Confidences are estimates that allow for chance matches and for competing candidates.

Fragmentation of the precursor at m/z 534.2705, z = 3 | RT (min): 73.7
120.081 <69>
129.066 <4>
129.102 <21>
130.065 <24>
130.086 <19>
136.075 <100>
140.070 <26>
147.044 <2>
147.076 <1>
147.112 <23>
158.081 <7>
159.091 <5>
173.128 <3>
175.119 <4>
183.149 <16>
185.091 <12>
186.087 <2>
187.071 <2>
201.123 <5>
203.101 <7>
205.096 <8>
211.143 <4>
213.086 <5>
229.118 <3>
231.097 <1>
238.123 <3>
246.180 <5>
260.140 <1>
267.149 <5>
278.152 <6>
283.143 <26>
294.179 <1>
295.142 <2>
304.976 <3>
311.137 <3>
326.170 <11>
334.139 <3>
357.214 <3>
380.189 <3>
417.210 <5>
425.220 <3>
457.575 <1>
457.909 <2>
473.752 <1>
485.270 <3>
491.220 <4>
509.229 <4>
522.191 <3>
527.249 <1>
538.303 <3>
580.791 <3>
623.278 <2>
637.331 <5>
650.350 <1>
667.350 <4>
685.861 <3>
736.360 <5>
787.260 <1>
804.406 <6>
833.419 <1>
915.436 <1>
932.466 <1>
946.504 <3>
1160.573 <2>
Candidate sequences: {"ETPLDLQHELFMK": 0.99}
Monoisotopic mass: 1599.7967 Da; Precursor error: -4.4 ppm; From protein: Chitobiosyldiphosphodolichol beta-mannosyltransferase (Alg1, Q921Q3); Residues: 224-236; Order not fixed by the main ion series: E1-T2, D5-L6
Fragment annotation:
immonium F 120.081
y1-H2O 129.102
y1-NH3 130.086
y1 147.112
a2 203.101
b2-H2O 213.086
b2 231.097
y2-H2O 260.140
y2 278.152
int(PLD) 326.170
int(HEL) 380.189
y3 425.220
y11+++ 457.575
y4 538.303
y9++ 580.791
y10++ 637.331
y5 667.350
y11++ 685.861
y6 804.406
y7-NH3 915.436
y7 932.466
y9 1160.573

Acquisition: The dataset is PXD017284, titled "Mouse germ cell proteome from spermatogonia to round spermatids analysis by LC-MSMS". The sample comes from Mus musculus. Sample details: material: male germ cells; fraction: fraction 2. The proteins were cleaved with trypsin. The measurements used Q Exactive HF as the mass spectrometer and HCD for fragmentation.